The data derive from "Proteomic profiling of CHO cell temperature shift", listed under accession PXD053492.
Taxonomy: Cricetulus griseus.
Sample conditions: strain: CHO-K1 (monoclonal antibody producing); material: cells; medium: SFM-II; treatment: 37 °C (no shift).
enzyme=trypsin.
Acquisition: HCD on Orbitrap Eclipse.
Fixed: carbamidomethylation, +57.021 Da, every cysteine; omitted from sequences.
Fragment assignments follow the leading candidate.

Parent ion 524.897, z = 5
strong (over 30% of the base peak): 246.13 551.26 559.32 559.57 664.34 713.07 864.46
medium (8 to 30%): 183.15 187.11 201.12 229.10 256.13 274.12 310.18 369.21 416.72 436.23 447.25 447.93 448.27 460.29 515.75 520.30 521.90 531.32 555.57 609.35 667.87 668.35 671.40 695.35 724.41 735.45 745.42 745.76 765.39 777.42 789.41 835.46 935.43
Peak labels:
  246.13 a2
  274.12 b2
  310.18 y2
  447.93 y11^3
  448.27 y11^3+i
  664.34 b6-H2O
  671.40 y11^2
  713.07 y18^3
  735.45 y12^2
  745.42 b13^2
Candidate peptides: {"CILPPTRPTDKPLRLPLQDVYK": 0.60}
Measured neutral mass: 2619.449 Da